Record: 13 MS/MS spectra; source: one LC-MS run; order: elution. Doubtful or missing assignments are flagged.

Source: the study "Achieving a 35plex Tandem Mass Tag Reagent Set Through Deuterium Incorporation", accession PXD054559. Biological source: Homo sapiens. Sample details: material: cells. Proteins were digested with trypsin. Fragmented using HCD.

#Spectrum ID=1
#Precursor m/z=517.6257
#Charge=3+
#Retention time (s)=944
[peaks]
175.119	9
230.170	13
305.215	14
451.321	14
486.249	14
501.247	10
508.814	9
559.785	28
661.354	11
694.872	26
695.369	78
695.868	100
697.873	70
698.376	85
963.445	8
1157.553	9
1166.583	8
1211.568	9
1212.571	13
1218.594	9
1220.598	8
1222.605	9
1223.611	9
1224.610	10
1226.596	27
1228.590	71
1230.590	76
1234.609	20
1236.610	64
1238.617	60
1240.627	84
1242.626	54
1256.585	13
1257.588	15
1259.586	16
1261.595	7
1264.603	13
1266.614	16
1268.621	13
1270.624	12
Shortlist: unknown

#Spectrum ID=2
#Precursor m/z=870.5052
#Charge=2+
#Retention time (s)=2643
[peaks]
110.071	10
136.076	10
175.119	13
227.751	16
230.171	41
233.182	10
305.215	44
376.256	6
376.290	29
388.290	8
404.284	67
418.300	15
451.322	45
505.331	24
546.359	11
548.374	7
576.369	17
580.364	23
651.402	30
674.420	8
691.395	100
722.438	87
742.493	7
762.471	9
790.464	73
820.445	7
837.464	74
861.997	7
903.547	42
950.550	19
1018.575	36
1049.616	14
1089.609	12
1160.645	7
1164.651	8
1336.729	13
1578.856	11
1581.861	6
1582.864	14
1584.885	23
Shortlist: {"(tmtpro)-VTADVIN(deam)AAEK(tmtpro)": "99%"}
Fragment annotation: 305.215 = tag ion; 376.290 = a1; 404.284 = b1; 451.322 = y1; 505.331 = b2; 548.374 = a3; 576.369 = b3; 580.364 = y2; 651.402 = y3; 691.395 = b4; 722.438 = y4; 762.471 = a5; 790.464 = b5; 820.445 = y5-NH3; 837.464 = y5; 861.997 = parent-NH3^2+; 903.547 = b6; 950.550 = y6; 1018.575 = b7; 1049.616 = y7; 1089.609 = b8; 1160.645 = b9; 1164.651 = y8; 1336.729 = y10

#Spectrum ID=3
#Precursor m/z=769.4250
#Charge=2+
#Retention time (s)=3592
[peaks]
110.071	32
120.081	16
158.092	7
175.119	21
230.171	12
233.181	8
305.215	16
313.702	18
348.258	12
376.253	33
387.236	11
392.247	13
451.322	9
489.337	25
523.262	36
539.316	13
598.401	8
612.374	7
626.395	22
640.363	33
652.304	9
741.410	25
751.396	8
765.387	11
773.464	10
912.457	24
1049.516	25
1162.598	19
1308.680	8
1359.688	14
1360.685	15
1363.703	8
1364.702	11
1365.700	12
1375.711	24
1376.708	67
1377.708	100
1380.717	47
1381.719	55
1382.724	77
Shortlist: {"(tmtpro)-ALHFLESGGFR": "99%"}
Fragment annotation: 110.071 = immonium H; 120.081 = immonium F; 158.092 = y1-NH3; 175.119 = y1; 305.215 = tag ion; 348.258 = a1; 376.253 = b1; 489.337 = b2; 523.262 = y5; 598.401 = a3; 626.395 = b3; 652.304 = y6; 765.387 = y7; 773.464 = b4; 912.457 = y8; 1049.516 = y9; 1162.598 = y10

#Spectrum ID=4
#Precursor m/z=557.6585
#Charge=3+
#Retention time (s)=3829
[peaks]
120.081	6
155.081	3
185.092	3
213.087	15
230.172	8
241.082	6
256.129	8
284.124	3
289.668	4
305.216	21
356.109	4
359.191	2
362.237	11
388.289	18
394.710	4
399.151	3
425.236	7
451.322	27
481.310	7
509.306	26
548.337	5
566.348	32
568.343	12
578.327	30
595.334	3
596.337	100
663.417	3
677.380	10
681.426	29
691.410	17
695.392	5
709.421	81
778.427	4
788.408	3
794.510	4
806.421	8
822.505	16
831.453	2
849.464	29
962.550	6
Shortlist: {"(tmtpro)-GFSLLAT(-h2o)EDK(tmtpro)": "85%"}
Fragment annotation: 120.081 = immonium F; 155.081 = int AT(-h2o); 185.092 = int T(-h2o)E-CO; 213.087 = int T(-h2o)E; 284.124 = int AT(-h2o)E; 305.216 = tag ion; 362.237 = b1; 399.151 = int AT(-h2o)ED; 425.236 = y5^2+; 451.322 = y1; 481.310 = a2; 509.306 = b2; 548.337 = y2-H2O; 566.348 = y2; 568.343 = a3; 578.327 = b3-H2O; 596.337 = b3; 677.380 = y3-H2O; 681.426 = a4; 691.410 = b4-H2O; 695.392 = y3; 709.421 = b4; 778.427 = y4; 794.510 = a5; 822.505 = b5; 831.453 = y5-H2O; 849.464 = y5; 962.550 = y6

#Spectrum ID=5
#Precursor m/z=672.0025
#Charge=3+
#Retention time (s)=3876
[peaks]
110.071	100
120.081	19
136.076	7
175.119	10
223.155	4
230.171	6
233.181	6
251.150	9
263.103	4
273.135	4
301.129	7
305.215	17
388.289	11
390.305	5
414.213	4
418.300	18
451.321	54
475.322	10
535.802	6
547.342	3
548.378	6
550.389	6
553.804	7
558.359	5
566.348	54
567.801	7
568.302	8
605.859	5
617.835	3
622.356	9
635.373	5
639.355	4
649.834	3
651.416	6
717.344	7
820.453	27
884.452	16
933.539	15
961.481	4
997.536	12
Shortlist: {"(tmtpro)-LGM(ox)FDLHYC(triox)DK(tmtpro)": "90%"}
Fragment annotation: 110.071 = immonium H; 120.081 = immonium F; 136.076 = immonium Y; 223.155 = int LH-CO; 251.150 = int LH; 263.103 = int FD; 273.135 = int HY-CO; 301.129 = int HY; 305.215 = tag ion; 390.305 = a1; 414.213 = int LHY; 418.300 = b1; 451.321 = y1; 475.322 = b2; 558.359 = b3-CH4SO; 566.348 = y2; 567.801 = b7^2+; 568.302 = b7^2+ isotope; 622.356 = b3; 717.344 = y3; 820.453 = b5-CH4SO; 884.452 = b5; 933.539 = b6-CH4SO; 997.536 = b6

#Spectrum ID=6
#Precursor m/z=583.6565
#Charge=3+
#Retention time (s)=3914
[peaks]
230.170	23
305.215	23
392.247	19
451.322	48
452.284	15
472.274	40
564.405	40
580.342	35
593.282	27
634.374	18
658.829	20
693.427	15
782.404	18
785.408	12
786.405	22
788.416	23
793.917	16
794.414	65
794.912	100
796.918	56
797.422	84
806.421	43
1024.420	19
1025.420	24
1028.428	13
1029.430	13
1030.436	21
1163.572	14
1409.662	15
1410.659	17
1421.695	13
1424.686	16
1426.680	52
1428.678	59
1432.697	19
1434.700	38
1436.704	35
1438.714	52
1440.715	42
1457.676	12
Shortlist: {"(tmtpro)-SLEGDLEDLK(tmtpro), carrying a sodium ion in place of a proton (+21.982 Da) at an undetermined site": "90%"}
Fragment annotation: 305.215 = tag ion; 392.247 = b1; 451.322 = y1; 472.274 = y5^2+; 564.405 = y2; 634.374 = b3; 788.416 = b5-H2O; 806.421 = b5

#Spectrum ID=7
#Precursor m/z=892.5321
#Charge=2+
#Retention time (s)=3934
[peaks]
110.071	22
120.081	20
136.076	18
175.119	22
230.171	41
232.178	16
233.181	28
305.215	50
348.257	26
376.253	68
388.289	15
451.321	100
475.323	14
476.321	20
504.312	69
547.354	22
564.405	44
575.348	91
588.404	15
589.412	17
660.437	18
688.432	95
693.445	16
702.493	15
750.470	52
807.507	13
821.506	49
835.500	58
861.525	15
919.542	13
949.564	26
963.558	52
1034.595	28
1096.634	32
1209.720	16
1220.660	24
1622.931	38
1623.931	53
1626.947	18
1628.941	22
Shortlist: {"(tmtpro)-AQALFQAGELK(tmtpro)": "99%"}
Fragment annotation: 120.081 = immonium F; 305.215 = tag ion; 348.257 = a1; 376.253 = b1; 451.321 = y1; 476.321 = a2; 504.312 = b2; 547.354 = a3; 564.405 = y2; 575.348 = b3; 660.437 = a4; 688.432 = b4; 693.445 = y3; 750.470 = y4; 807.507 = a5; 821.506 = y5; 835.500 = b5; 949.564 = y6; 963.558 = b6; 1034.595 = b7; 1096.634 = y7; 1209.720 = y8; 1220.660 = b9

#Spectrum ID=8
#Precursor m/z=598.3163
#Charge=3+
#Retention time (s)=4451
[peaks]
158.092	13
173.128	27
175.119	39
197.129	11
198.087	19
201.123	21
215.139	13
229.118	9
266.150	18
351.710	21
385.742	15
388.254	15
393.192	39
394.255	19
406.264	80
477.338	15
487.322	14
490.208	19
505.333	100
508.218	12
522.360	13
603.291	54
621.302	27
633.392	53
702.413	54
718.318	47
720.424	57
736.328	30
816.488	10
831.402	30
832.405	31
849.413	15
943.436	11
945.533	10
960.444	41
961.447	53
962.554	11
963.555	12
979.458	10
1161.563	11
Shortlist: no peptide assigned

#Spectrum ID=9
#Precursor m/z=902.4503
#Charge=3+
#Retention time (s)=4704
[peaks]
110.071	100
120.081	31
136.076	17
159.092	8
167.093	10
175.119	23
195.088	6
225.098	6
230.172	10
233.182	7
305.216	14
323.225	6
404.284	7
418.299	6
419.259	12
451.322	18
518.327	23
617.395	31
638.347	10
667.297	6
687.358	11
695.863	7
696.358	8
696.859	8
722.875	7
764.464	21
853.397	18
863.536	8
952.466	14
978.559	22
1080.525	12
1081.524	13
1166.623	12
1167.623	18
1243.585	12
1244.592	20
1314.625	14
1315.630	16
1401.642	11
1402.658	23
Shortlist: {"(tmtpro)-NVVFVDMGHSAYQVSVC(cam)AFNR with an M+1 precursor": "90%"}
Fragment annotation: 110.071 = immonium H; 120.081 = immonium F; 136.076 = immonium Y; 167.093 = int GH-CO; 175.119 = y1; 195.088 = int GH; 225.098 = int HS; 305.216 = tag ion; 419.259 = b1; 518.327 = b2; 617.395 = b3; 667.297 = y5; 695.863 = b10^2+; 764.464 = b4; 853.397 = y7; 863.536 = b5; 952.466 = y8; 978.559 = b6; 1080.525 = y9; 1081.524 = y9 isotope; 1166.623 = b8; 1167.623 = b8 isotope; 1243.585 = y10; 1244.592 = y10 isotope; 1314.625 = y11; 1315.630 = y11 isotope; 1401.642 = y12; 1402.658 = y12 isotope

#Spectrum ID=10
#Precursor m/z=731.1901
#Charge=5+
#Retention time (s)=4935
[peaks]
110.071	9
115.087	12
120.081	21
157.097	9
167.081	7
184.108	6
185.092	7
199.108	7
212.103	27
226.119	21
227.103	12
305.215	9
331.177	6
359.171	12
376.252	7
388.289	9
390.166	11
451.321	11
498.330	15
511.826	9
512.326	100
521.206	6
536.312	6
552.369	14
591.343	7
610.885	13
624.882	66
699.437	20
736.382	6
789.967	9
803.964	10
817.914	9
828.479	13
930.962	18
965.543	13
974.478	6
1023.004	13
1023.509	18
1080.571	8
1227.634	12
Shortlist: {"(tmtpro)-ASQK(tmtpro)PQPNFPSPEYMIFDHEFTK(tmtpro) with an M+1 precursor": "99%"}
Fragment annotation: 110.071 = immonium H; 120.081 = immonium F; 157.097 = int PS-CO; 167.081 = int PS-H2O; 184.108 = int PN-CO; 185.092 = int PS; 199.108 = int PE-CO; 212.103 = int PN; 226.119 = int PQ; 227.103 = int PE; 305.215 = tag ion; 359.171 = int PNF; 376.252 = b1; 390.166 = int PEY; 451.321 = y1; 512.326 = b4^2+; 521.206 = int PEYM; 552.369 = y2; 591.343 = b3; 624.882 = b6^2+; 699.437 = y3; 736.382 = y9^2+; 803.964 = b9^2+; 817.914 = y10^2+; 828.479 = y4; 930.962 = y12^2+; 965.543 = y5; 974.478 = y13^2+; 1023.004 = y14^2+; 1023.509 = y14^2+ isotope; 1080.571 = y6; 1227.634 = y7

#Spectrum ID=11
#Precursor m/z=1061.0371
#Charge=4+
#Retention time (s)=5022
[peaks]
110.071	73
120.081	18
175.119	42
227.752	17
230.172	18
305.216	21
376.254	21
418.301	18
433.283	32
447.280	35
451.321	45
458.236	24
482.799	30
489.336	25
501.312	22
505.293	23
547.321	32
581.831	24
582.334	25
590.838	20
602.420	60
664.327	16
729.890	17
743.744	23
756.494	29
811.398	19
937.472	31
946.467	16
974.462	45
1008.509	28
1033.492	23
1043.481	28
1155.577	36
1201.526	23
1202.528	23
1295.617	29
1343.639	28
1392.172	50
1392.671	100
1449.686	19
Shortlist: {"(tmtpro)-LALPGHAESYNPPPEYLLSEEERLAWEQQEPGER with an M+2 precursor": "80%"}
Fragment annotation: 110.071 = immonium H; 175.119 = y1; 305.216 = tag ion; 418.301 = b1; 447.280 = b6^2+; 458.236 = y4; 482.799 = b7^2+; 489.336 = b2; 547.321 = b8^2+; 581.831 = b9-H2O^2+; 582.334 = b9-H2O^2+ isotope; 590.838 = b9^2+; 602.420 = b3; 756.494 = b5

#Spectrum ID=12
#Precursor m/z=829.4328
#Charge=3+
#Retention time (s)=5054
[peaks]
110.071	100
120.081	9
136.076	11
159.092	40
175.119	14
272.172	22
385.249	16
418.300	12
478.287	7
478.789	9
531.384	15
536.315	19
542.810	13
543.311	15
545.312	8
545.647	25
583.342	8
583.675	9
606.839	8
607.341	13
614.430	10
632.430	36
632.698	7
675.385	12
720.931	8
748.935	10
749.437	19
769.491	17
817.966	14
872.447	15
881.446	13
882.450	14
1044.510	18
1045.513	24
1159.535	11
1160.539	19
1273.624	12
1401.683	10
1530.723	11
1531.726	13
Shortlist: {"(tmtpro)-LLTHWEQLDYGVQFTSSR with an M+2 precursor": "50%", "(tmtpro)-LLTHWEQ(deam)LDYGVQFTSSR with an M+1 precursor": "45%"}
Fragment annotation for the leading candidate: 110.071 = immonium H; 120.081 = immonium F; 136.076 = immonium Y; 159.092 = immonium W; 175.119 = y1; 385.249 = b4^2+; 418.300 = b1; 478.287 = b5^2+; 478.789 = b5^2+ isotope; 531.384 = b2; 542.810 = b6^2+; 543.311 = b6^2+ isotope; 606.839 = b7^2+; 607.341 = b7^2+ isotope; 632.430 = b3; 769.491 = b4; 881.446 = y8; 882.450 = y8 isotope; 1044.510 = y9; 1045.513 = y9 isotope; 1159.535 = y10; 1160.539 = y10 isotope

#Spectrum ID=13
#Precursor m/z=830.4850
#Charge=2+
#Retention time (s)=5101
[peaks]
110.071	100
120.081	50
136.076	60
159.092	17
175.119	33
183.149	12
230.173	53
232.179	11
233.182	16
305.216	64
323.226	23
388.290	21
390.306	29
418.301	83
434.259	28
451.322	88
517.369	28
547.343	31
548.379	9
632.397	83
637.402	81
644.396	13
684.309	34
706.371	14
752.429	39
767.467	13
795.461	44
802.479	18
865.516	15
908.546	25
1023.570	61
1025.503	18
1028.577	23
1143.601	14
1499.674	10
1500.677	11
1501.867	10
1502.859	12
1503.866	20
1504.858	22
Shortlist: {"(tmtpro)-LVDYIDWK(tmtpro)": "99%"}
Fragment annotation: 136.076 = immonium Y; 159.092 = immonium W; 305.216 = tag ion; 390.306 = a1; 418.301 = b1; 451.322 = y1; 517.369 = b2; 632.397 = b3; 637.402 = y2; 752.429 = y3; 767.467 = a4; 795.461 = b4; 865.516 = y4; 908.546 = b5; 1023.570 = b6; 1028.577 = y5; 1143.601 = y6